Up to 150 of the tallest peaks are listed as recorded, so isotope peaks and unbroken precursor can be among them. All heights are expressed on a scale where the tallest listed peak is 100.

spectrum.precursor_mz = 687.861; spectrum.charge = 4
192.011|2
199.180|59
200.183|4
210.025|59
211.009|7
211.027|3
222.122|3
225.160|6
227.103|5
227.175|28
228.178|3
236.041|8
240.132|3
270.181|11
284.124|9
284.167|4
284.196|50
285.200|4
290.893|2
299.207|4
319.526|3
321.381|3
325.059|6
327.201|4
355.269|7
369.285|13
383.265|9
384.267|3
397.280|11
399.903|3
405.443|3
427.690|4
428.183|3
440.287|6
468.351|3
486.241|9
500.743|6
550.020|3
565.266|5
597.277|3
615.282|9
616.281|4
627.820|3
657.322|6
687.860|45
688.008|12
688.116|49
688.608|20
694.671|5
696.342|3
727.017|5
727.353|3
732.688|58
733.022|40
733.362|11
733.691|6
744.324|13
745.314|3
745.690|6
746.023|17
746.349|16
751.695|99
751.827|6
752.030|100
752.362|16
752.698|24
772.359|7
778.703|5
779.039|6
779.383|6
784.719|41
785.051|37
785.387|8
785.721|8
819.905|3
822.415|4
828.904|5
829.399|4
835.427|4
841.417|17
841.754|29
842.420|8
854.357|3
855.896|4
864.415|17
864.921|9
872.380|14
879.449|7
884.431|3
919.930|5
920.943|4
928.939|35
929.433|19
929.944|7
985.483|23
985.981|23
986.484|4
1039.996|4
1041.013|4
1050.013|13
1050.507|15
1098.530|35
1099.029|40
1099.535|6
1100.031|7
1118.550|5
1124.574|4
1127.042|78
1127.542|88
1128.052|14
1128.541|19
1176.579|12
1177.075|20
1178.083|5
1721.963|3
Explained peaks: y4 (486.24), y5 +E (615.28), y6 +E (744.32), y7 +Q (872.38), y8 2+ +K (500.74), y9 2+ +E (565.27), y12 2+ +REE (772.36), y13 2+ +L (828.90), y14 2+ +A (864.42), y15 2+ +E (928.94), y16 2+ +L (985.48), y16 3+ (657.32), y17 2+ +E (1050.01), y18 2+ +P (1098.53), y18 3+ (732.69), y19 2+ +G (1127.04), y19 3+ (751.70), y20 2+ +V (1176.58), y20 3+ (784.72), y21 3+ +L (822.42), y22 3+ +G (841.42), b2 +IL (227.18), b3 +G (284.20), b4 +L (397.28), y5-H2O (597.28), y7-H2O 2+ (427.69), y7-NH3 2+ (428.18), y13-H2O 2+ (819.91), y14-NH3 2+ (855.90), y15-H2O 2+ (919.93), a2 (199.18), a4 (369.29), p 4+ (687.86), int. PE (227.10), int. GLV (270.18), int. GPE (284.12), int. GLVG (327.20), int. LGLV (383.27), a2 M+1 (200.18), b2 M+1 (228.18), b3 M+1 (285.20), int. LGLV M+1 (384.27), y5 M+1 (616.28), p 4+ M+1 (688.12), y18 3+ M+1 (733.02), y18 3+ M+2 (733.36), y18 3+ M+3 (733.69), y19 3+ M+1 (752.03), y19 3+ M+2 (752.36), y19 3+ M+3 (752.70), y20 3+ M+1 (785.05), y20 3+ M+2 (785.39), y20 3+ M+3 (785.72), y13 2+ M+1 (829.40), y22 3+ M+1 (841.75), y14 2+ M+1 (864.92), y15 2+ M+1 (929.43), y16 2+ M+1 (985.98), y16 2+ M+2 (986.48), y17 2+ M+1 (1050.51), y18 2+ M+1 (1099.03), y18 2+ M+2 (1099.54), y18 2+ M+3 (1100.03), y19 2+ M+1 (1127.54), y19 2+ M+2 (1128.05), y20 2+ M+1 (1177.08)
Best match: ILGLVGPELEALREEEKQEESSHR
Confidence: 99%
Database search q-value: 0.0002 | Neutral mass: 2747.415 Da

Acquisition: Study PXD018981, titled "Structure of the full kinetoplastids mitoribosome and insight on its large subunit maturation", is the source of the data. Organisms in this study: Leishmania tarentolae and Trypanosoma cruzi cruzi. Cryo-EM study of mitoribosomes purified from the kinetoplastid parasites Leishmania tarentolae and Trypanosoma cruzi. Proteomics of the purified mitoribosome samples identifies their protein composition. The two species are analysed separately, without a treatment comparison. Enzyme: trypsin. These spectra were measured on Q Exactive.